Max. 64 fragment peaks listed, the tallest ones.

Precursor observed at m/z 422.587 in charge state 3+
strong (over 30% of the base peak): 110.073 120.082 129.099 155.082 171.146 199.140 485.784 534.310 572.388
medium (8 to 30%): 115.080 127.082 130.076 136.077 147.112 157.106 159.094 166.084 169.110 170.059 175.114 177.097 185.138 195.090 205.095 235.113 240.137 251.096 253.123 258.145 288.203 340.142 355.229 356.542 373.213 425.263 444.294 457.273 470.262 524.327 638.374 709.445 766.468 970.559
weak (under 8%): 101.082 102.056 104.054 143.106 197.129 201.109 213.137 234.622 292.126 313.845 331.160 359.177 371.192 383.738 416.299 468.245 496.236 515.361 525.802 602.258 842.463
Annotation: 147.112 is y1 +K, 416.299 is y3 +LR, 515.361 is y4 +V, 572.388 is y5 +G, 709.445 is y6 +H, 355.229 is y6++, 766.468 is y7 +G, 383.738 is y7++, 457.273 is y8++ +F, 970.559 is y9 +G, 485.784 is y9++, 534.310 is y10++ +P, 356.542 is y10+++, 525.802 is y10-NH3++, 155.082 is internal PG, 197.129 is internal VP, 110.073 is immonium H, 120.082 is immonium F
Candidate: VVPGFGHGVLRK
Estimated probability: 99%
Lower-ranked matches: none
Molecular formula: C59H96N18O13; Theoretical neutral mass: 1264.7404 Da; Explained intensity: 38%; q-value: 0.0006; Residues whose order the peaks leave open: L10-R11

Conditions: The sample material stems from Solanum tuberosum. Sample conditions: material: tuber tissue. Protein digestion was performed with trypsin. The data come from Q Exactive.